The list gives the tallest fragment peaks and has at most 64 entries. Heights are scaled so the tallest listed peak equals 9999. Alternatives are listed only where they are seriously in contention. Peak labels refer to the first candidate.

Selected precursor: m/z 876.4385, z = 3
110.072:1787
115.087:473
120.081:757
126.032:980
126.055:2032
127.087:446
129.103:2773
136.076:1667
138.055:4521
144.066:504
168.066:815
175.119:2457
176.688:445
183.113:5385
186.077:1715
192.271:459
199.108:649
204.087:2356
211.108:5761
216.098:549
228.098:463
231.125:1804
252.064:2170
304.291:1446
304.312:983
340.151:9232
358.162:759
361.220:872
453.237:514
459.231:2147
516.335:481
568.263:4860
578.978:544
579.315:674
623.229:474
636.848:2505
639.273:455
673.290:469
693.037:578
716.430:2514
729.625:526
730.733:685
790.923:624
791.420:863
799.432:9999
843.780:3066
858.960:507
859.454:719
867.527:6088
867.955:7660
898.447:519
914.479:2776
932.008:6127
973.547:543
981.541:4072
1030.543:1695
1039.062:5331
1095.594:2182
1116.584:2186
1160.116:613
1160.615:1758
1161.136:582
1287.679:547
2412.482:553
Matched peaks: 175.119 (y1 +R) | 361.220 (y3 +VS) | 716.430 (y6 +LLE) | 1116.584 (y10) | 636.848 (y11²⁺ +R) | 799.432 (y14²⁺ +PLD) | 867.955 (y15²⁺ +H) | 932.008 (y16²⁺ +K) | 981.541 (y17²⁺ +V) | 1039.062 (y18²⁺ +D) | 1095.594 (y19²⁺ +I) | 730.733 (y19³⁺) | 1160.116 (y20²⁺ +E) | 790.923 (y14-NH3²⁺) | 858.960 (y15-H2O²⁺) | 859.454 (y15-NH3²⁺) | 1030.543 (y18-NH3²⁺) | 211.108 (b2-H3PO4) | 340.151 (b3-H3PO4) | 453.237 (b4-H3PO4) | 568.263 (b5-H3PO4) | 843.780 (precursor-H3PO4³⁺) | 358.162 (int(EID)) | 110.072 (Imm-H) | 791.420 (y14-NH3²⁺+i)
Rank 1: [Acetyl]-S[Phospho]VEIDVKHPLDRPSTDLLEVSR - near certain, 99%
Elemental formula: C110H184N31O41P
Precursor mass error: -2.5 ppm
Intensity explained: 59%
Bond coverage: 12 of 21
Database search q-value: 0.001
Protein: Spectrin beta chain (A0A913X4F3)
Location: 2-23
Taxon: Exaiptasia diaphana
Neutral mass: 2626.294 Da
Residues whose order the peaks leave open: S1-V2, P9-D11, P13-D16, L17-E19, V20-S21

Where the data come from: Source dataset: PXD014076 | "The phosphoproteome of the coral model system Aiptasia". Species: Exaiptasia diaphana. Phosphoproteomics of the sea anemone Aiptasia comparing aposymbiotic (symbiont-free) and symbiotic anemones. Recorded for this sample: material: whole anemones; extract: TiO2 phosphopeptide enrichment after high pH fractionation. Protease for the digest: trypsin. MS/MS fragmentation: HCD.